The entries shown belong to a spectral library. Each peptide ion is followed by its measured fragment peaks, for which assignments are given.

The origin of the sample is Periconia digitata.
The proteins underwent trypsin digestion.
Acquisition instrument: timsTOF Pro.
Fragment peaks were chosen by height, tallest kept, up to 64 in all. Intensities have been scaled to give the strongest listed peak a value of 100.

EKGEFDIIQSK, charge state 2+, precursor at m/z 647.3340
picco 1296.459: 2
picco 1293.657: 100 [p]
picco 1275.648: 49
picco 1273.605: 2
picco 1259.596: 5
picco 1219.653: 7
picco 1201.619: 2
picco 1191.652: 7
picco 1176.625: 2
picco 1164.594: 5 [y10]
picco 1130.536: 5 [b10-NH3]
picco 1120.580: 8
picco 1103.550: 3
picco 1092.505: 3
picco 1091.555: 2
picco 1081.548: 1
picco 1063.557: 2
picco 1061.526: 1
picco 1036.523: 19 [y9]
picco 1033.511: 1
picco 1026.504: 1
picco 1024.509: 1
picco 1019.494: 1 [y9-NH3]
picco 1003.483: 1
picco 980.508: 6
picco 979.491: 1 [y8]
picco 963.487: 1
picco 949.511: 1
picco 934.445: 4
picco 932.456: 2 [b8]
picco 920.408: 1
picco 905.484: 1
picco 888.453: 1
picco 860.474: 1
picco 850.461: 9 [y7]
picco 835.459: 3
picco 831.391: 1
picco 819.389: 3 [b7]
picco 818.427: 1
picco 803.383: 2
picco 757.374: 2
picco 755.392: 2
picco 737.410: 3
picco 719.383: 1
picco 707.306: 2
picco 705.340: 4
picco 703.390: 7 [y6]
picco 699.340: 2
picco 689.292: 1
picco 688.298: 2 [b6-H2O]
picco 675.328: 2
picco 663.343: 2
picco 595.298: 2
picco 588.350: 5
picco 560.793: 7
picco 546.786: 6
picco 540.289: 3
picco 539.781: 1
picco 475.281: 2 [y4]
picco 461.713: 1
picco 444.204: 1 [b4]
picco 426.191: 2 [b4-H2O]
picco 382.204: 2
picco 315.179: 2
Confidence in the match: firm, 99%

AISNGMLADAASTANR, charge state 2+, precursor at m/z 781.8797
picco 1565.766: 14
picco 1562.753: 100 [p]
picco 1544.742: 47
picco 1517.861: 7
picco 1431.627: 3
picco 1378.642: 36 [y14]
picco 1360.597: 4 [y14-H2O]
picco 1277.602: 3
picco 1257.550: 4 [b14-NH3]
picco 1218.624: 3
picco 1177.545: 7 [y12]
picco 1120.535: 9 [y11]
picco 1102.507: 3 [b12]
picco 1028.503: 2
picco 989.498: 57 [y10]
picco 945.458: 19
picco 886.376: 2
picco 876.412: 74 [y9]
picco 873.405: 7 [b9]
picco 840.384: 2
picco 831.368: 2
picco 805.375: 45 [y8]
picco 773.871: 5
picco 764.359: 3
picco 762.009: 2
picco 758.379: 3 [b8]
picco 743.295: 2
picco 741.360: 5 [b8-NH3]
picco 737.857: 4 [y15-NH3^2]
picco 731.358: 4
picco 713.794: 2
picco 713.360: 2
picco 690.819: 3
picco 690.459: 3
picco 690.333: 17
picco 688.348: 8
picco 687.350: 4 [b7]
picco 670.328: 6 [b7-NH3]
picco 669.325: 3 [b7-H2O]
picco 664.789: 3
picco 652.332: 2
picco 646.805: 6
picco 645.300: 7
picco 633.312: 2
picco 619.311: 11 [y6]
picco 611.258: 2
picco 577.726: 2
picco 576.229: 4
picco 574.263: 9 [b6]
picco 568.199: 2
picco 559.234: 2
picco 556.252: 10 [b6-H2O]
picco 548.275: 25 [y5]
picco 546.265: 4 [a6]
picco 539.225: 3
picco 510.273: 2
picco 498.263: 10
picco 488.195: 2
picco 481.243: 3
picco 475.232: 2
picco 468.183: 3
picco 461.234: 6
picco 443.224: 3 [b5]
picco 443.142: 3
Confidence in the match: firm, 99%